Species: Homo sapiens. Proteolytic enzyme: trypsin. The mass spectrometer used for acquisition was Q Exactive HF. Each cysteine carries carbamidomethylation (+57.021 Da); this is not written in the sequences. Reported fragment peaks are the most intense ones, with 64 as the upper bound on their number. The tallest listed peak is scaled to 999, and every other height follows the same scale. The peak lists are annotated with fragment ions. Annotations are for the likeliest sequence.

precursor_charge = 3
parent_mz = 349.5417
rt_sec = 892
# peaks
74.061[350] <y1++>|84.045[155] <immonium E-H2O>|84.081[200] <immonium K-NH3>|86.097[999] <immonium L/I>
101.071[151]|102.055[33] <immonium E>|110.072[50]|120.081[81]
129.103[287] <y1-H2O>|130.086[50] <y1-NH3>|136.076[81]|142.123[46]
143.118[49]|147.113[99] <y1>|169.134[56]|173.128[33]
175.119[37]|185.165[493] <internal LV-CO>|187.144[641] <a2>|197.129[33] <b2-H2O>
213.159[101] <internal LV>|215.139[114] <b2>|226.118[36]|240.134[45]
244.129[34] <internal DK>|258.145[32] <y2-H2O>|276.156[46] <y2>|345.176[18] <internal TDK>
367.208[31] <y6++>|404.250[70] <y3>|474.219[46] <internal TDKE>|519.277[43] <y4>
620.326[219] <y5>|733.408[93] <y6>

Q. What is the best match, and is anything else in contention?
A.
* TLVITDKEK, firm, 99%

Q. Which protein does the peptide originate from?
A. Large ribosomal subunit protein eL38 (RPL38, P63173), residues 44 to 52.

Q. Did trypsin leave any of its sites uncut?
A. Missed sites: 1, after K7.